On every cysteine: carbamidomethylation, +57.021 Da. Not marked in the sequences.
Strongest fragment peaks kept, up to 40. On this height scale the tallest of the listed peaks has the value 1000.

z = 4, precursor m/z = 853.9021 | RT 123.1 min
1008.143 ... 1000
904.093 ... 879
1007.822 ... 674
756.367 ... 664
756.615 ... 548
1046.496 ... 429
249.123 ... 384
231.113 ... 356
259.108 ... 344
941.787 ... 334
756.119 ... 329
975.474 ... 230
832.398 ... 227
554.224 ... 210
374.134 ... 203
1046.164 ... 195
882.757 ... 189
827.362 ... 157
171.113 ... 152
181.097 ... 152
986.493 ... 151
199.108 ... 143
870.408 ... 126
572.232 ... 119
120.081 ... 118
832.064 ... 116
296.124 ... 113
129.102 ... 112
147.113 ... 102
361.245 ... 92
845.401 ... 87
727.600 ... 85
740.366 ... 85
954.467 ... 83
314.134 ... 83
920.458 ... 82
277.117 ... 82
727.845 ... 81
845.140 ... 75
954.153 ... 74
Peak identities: y24³⁺ at 904.093, y27³⁺ at 1007.822, y27⁴⁺ 13C at 756.367, y27⁴⁺ 13C2 at 756.615, b28³⁺ at 1046.496, a2 at 249.123, y4-NH3²⁺ at 231.113, b2-H2O at 259.108, y25³⁺ at 941.787, y27⁴⁺ at 756.119, y26³⁺ at 975.474, y22³⁺ 13C at 832.398, b3-H2O at 374.134, y28³⁺ at 1046.164, PT-CO internal at 171.113, PT-H2O internal at 181.097, PT internal at 199.108, y23³⁺ at 870.408, b5-H2O at 572.232, imm F at 120.081, y22³⁺ at 832.064, DPT-H2O internal at 296.124, y1-H2O at 129.102, y1 at 147.113, DPT internal at 314.134, b2 at 277.117
Likeliest peptide: EFDPTITDASLSLPSRRM(ox)QNDTAENETTEK [90%]
Modifications: oxidation on M18 | Monoisotopic mass: 3411.5736 Da | Precursor mass error: +1.7 ppm | Matched intensity: 75% | From protein: Caldesmon (CALD1, Q05682) | Measured neutral mass: 3411.579 Da | Order not fixed by the main ion series: E1-F2, A9-T28

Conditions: Sample from Homo sapiens. Sample conditions: material: colorectal tissue, microdissected cells (FFPE); clinical group: adenoma. Enzyme used for proteolysis: trypsin. Frag. method: HCD.